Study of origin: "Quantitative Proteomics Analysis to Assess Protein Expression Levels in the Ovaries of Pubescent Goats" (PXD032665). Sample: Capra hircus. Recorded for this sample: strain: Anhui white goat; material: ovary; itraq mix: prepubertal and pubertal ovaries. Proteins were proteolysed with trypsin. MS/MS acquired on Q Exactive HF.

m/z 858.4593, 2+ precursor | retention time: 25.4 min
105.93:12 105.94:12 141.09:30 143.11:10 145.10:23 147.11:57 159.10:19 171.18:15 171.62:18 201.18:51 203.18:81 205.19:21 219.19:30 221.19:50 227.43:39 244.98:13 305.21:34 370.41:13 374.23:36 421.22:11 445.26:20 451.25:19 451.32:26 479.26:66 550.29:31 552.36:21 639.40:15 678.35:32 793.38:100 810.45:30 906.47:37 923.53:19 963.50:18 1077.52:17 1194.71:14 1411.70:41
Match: [iTRAQ8plex]-C[Propionamide]AQDLGNSTK[iTRAQ8plex]
Match confidence: strong, 90%
Not ruled out: none close
Modifications: an iTRAQ 8-plex tag on the N-terminus, propionamide on C1 and an iTRAQ 8-plex tag on K10; Theoretical neutral mass: 1714.9133 Da; Explained intensity: 41%; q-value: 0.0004
Peak annotations: 305.21 whole tag, 451.32 y1, 479.26 b1, 550.29 b2, 552.36 y2, 639.40 y3, 678.35 b3, 793.38 b4, 810.45 y5, 906.47 b5, 923.53 y6, 963.50 b6, 1077.52 b7